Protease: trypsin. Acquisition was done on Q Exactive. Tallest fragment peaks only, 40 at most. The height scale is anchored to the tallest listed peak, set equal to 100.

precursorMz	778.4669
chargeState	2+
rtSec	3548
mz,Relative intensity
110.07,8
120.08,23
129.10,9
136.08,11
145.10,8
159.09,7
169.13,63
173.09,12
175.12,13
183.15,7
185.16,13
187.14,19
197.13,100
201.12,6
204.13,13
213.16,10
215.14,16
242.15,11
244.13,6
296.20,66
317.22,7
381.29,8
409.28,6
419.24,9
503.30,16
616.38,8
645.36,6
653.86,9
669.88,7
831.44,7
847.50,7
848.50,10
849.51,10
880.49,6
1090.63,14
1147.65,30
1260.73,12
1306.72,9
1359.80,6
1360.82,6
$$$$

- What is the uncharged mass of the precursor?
  Using (m/z − 1.00728) × 2, the mass is 1554.919 Da.

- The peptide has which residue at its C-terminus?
  Residue: lysine (K).

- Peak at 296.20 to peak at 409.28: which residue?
  It works out to 113.08, which fits leucine or isoleucine (L/I) (residue mass 113.08).

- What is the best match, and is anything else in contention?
  PVVIGPLTYLWLGK
Confidence: very high, 99%

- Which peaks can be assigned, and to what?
  204.13 y2 +GK; 317.22 y3 +L; 503.30 y4 +W; 616.38 y5 +L; 880.49 y7 +TY; 1090.63 y9 +PL; 1147.65 y10 +G; 1260.73 y11 +I; 1359.80 y12 +V; 197.13 b2 +PV; 296.20 b3 +V; 409.28 b4 +I; 129.10 y1-H2O; 169.13 a2; 381.29 a4; 185.16 internal VI-CO; 187.14 internal LT-CO; 213.16 internal VI; 215.14 internal LT; 136.08 Imm-Y; 159.09 Imm-W